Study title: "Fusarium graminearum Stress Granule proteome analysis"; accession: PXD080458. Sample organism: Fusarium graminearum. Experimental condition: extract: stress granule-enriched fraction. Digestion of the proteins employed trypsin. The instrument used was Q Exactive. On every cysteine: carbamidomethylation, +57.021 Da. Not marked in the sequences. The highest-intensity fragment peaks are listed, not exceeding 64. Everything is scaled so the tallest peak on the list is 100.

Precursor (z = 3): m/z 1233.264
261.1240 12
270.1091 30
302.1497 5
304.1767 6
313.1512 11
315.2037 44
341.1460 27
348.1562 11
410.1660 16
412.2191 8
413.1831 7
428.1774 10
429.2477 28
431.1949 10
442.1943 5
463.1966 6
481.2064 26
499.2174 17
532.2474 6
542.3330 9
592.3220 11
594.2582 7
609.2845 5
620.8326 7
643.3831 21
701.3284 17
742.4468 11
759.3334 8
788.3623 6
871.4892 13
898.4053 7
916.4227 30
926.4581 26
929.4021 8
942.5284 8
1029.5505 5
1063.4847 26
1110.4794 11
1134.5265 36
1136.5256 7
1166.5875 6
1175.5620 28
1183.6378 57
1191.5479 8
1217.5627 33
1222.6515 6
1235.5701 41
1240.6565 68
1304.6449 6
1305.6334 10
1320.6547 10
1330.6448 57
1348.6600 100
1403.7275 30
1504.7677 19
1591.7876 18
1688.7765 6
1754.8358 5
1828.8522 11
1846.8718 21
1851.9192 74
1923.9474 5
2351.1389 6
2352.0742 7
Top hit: HIASYESQFATLPGDASAPYSTYGPGSAEVTLNPAK
Est. probability: 0.99
Could also be: nothing close
Modifications: none
Theoretical neutral mass: 3696.7584 Da
Share of listed intensity explained: 86%
Bond coverage: 22 of 35
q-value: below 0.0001
Stretches of unproven order: H1-E6, P13-A16, S17-A18, P19-Y20, P25-G26, P34-K36
Marked peaks:
mz,ion
261.1240,int PY
270.1091,int PGD
304.1767,b3-H2O
313.1512,int PGSA
315.2037,y3
341.1460,int PGDA
348.1562,int PYS
412.2191,y4-NH3
428.1774,int PGDAS
429.2477,y4
442.1943,int PGSAE
499.2174,int PGDASA
532.2474,b9^2+
542.3330,y5
592.3220,y12^2+
609.2845,b11-H2O^2+
620.8326,y13^2+
643.3831,y6
701.3284,b6
742.4468,y7
788.3623,b7
871.4892,y8
898.4053,b8-H2O
916.4227,b8
926.4581,y18^2+
942.5284,y9
1029.5505,y10
1063.4847,b9
1134.5265,b10
1175.5620,y24^2+
1183.6378,y12
1217.5627,b11-H2O
1222.6515,y13-H2O
1235.5701,b11
1240.6565,y13
1320.6547,a12
1330.6448,b12-H2O
1348.6600,b12
1403.7275,y14
1504.7677,y15
1591.7876,y16
1688.7765,b16
1828.8522,b18-H2O
1846.8718,b18
1851.9192,y18